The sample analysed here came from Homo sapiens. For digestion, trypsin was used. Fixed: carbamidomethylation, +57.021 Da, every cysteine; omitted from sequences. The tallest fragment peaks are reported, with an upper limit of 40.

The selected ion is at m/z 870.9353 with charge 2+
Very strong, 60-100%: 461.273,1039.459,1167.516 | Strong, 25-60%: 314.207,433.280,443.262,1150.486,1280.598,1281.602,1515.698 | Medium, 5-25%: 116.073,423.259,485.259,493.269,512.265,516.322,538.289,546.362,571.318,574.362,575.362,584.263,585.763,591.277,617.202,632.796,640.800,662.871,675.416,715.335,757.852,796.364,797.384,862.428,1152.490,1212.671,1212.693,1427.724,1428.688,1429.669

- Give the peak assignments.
  314.207 b3; 423.259 y3; 433.280 a4; 443.262 b4-H2O; 461.273 b4; 538.289 y4; 546.362 a5; 574.362 b5; 584.263 y9++; 640.800 y10++; 757.852 y12++; 796.364 y6; 862.428 precursor-NH3++; 1039.459 y8; 1150.486 y9-NH3; 1167.516 y9; 1280.598 y10; 1281.602 y10 M+1

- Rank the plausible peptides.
  ILSFIQDQEEDYLK (99%)

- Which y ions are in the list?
  y3, y4, y6, y8, y9, y10 and y12.

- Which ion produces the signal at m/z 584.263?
  The ion at m/z 584.263 is y9++, corresponding to the last 9 residues (QDQEEDYLK), charge 2+.

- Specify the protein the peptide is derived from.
  Condensin-2 complex subunit G2 (NCAPG2, Q86XI2), residues 858 to 871.